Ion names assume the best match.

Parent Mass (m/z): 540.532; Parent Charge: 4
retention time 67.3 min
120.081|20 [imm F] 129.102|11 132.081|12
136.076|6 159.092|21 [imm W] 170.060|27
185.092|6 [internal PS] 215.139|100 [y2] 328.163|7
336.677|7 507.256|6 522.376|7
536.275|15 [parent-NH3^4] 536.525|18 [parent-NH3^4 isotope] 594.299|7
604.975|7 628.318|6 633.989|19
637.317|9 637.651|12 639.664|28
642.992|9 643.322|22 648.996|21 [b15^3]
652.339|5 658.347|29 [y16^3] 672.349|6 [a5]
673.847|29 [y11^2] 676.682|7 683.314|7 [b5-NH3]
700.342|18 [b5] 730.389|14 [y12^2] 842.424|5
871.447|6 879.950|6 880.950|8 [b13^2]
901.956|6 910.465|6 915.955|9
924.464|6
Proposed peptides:
#1 WDRELISERWKNFPSPV (90%)
Mods: none
Molecular formula: C100H147N27O27
Share of listed intensity explained: 55%
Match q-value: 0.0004
Protein match: Hemopexin (HPX, P02790)
Taxon: Homo sapiens
Neutral mass: 2158.099 Da

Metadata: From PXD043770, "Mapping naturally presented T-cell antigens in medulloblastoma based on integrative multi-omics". This sample is of Homo sapiens origin. The sample: material: brain tumor tissue; clinical group: medulloblastoma; extract: HLA class II immunoprecipitation (Tü39 and L243). Sample preparation did not include digestion with a protease. Recorded with HCD fragmentation (instrument: Orbitrap Fusion Lumos).